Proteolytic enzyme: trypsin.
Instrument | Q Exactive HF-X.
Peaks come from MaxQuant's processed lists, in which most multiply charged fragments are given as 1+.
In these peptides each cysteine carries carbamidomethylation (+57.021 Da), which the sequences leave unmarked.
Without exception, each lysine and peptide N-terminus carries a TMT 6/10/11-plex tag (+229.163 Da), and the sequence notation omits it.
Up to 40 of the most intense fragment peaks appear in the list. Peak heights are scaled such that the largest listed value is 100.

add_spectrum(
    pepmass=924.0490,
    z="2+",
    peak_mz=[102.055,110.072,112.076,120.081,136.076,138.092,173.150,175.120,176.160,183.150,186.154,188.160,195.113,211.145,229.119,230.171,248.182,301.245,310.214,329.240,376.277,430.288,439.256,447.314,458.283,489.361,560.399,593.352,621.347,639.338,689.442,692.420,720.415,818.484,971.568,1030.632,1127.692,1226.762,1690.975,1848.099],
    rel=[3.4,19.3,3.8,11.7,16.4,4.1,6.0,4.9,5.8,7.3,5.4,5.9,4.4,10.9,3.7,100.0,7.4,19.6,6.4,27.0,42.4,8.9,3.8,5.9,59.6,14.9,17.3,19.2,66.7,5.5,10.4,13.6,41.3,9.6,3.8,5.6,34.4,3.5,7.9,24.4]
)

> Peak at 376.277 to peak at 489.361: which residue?
A gap of 113.084 fits leucine or isoleucine (L/I), residue mass 113.084.

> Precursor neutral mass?
That works out to 1846.083 Da: (m/z − 1.00728) × 2.

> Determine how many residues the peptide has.
12 amino acid residues.

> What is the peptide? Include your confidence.
VEYVPLVEEALK (secure, 99%)

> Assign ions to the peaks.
[(376.277, "y1"), (489.361, "y2"), (560.399, "y3"), (689.442, "y4"), (818.484, "y5"), (1030.632, "y7"), (1127.692, "y8"), (1226.762, "y9"), (329.240, "b1"), (458.283, "b2"), (621.347, "b3"), (720.415, "b4"), (301.245, "a1"), (430.288, "a2"), (593.352, "a3"), (692.420, "a4"), (183.150, "internal PL-CO"), (211.145, "internal PL"), (229.119, "internal VE"), (310.214, "internal VPL"), (439.256, "internal PLVE"), (639.338, "internal PLVEEA"), (102.055, "immonium E"), (136.076, "immonium Y"), (230.171, "cleaved tag")]